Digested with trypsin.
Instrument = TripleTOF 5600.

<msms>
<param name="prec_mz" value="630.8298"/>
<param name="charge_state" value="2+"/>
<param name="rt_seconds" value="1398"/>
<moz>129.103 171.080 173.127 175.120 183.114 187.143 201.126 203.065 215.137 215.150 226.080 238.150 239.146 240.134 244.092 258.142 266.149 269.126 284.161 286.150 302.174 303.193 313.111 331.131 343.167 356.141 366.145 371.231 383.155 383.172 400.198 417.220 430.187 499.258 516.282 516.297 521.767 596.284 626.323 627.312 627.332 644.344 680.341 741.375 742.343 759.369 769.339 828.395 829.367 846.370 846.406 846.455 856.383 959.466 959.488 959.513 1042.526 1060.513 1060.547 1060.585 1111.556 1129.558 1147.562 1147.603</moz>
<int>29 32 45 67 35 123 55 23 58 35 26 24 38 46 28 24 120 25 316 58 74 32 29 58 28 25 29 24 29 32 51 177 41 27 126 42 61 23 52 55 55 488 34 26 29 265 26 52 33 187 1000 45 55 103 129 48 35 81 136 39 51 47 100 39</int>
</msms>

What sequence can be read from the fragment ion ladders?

The neutral mass of the precursor (m/z 630.8298, 2+) is 1259.645 Da.

The y ions, taken from the C-terminus, build up from water plus a proton (19.018):
y1 175.120: +156.102 = R
y3 417.220: +242.100 = possibly N + Q
y4 516.282: +99.062 = V
y5 644.344: +128.062 = Q
y6 759.369: +115.025 = D
y7 846.406: +87.037 = S
y8 959.488: +113.082 = L/I
y9 1060.547: +101.059 = T
y10 1147.562: +87.015 = S
Between the last y ion and the whole peptide (MH+): 113.09 = L/I

b series, N-terminal residue first, counted from a proton (1.007):
b2 201.126: +200.119 = possibly L/I + S, or T + V
b3 302.174: +101.048 = T

What the steps support is LSTLSDQV[gap 242.100]R; they leave the rest open. Any L could be I.

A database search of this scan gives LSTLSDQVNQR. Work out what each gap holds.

The gap of 242.100 is NQ, calculated 242.102.
Whole peptide: calculated 1259.647 Da, measured 1259.645.

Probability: 99%
Ion assignments: 175.120 y1, 417.220 y3, 516.282 y4, 644.344 y5, 759.369 y6, 846.406 y7, 959.488 y8, 1060.547 y9, 1147.562 y10, 201.126 b2, 302.174 b3, 286.150 y2-17, 400.198 y3-17, 499.258 y4-17, 627.312 y5-17, 741.375 y6-18, 742.343 y6-17, 828.395 y7-18, 829.367 y7-17, 1042.526 y9-18, 521.767 y9-18^2+, 1129.558 y10-18, 183.114 b2-18, 284.161 b3-18, 173.127 a2, 187.143 TL-28 internal, 203.065 SD internal, 215.137 TL internal, 244.092 DQ internal